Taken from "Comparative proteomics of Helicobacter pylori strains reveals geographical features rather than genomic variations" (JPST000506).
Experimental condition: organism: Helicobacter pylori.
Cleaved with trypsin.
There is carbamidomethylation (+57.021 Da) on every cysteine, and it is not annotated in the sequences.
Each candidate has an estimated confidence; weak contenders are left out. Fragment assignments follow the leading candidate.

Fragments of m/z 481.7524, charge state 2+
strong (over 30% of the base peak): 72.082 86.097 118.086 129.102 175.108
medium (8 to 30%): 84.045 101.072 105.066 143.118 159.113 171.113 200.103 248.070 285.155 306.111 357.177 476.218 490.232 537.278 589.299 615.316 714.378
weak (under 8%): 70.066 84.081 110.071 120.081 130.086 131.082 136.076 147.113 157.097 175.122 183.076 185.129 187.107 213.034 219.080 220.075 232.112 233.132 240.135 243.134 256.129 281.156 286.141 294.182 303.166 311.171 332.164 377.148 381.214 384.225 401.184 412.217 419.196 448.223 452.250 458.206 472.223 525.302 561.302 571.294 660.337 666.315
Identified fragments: 118.086 y1 +V; 175.108 y2 +G; 303.166 y3 +Q; 171.113 b2 +VA; 476.218 b5 +SAM(ox); 589.299 b6 +I; 660.337 b7 +A; 157.097 y2-H2O; 285.155 y3-H2O; 286.141 y3-NH3; 357.177 y4-NH3; 240.135 b3-H2O; 311.171 b4-H2O; 412.217 b5-CH4SO; 458.206 b5-H2O; 525.302 b6-CH4SO; 571.294 b6-H2O; 143.118 a2; 448.223 a5; 561.302 a6; 185.129 IA internal; 200.103 AQ internal; 219.080 AM(ox) internal; 306.111 SAM(ox) internal; 332.164 AM(ox)I internal; 377.148 ASAM(ox) internal; 419.196 SAM(ox)I internal; 72.082 Imm-V; 84.045 Imm-Q-NH3; 86.097 Imm-L/I; 101.072 Imm-Q
Best hit: VASAM(ox)IAQGV
Confidence in the match: 99%
PTMs: oxidation on M5
Theoretical neutral mass: 961.4903 Da
Error: -0.0 ppm
Protein match: NADP-specific glutamate dehydrogenase (gdhA, P55990)
Residues: 439-448
Precursor neutral mass: 961.490 Da
Order taken from the database: V1-A2, S3-M5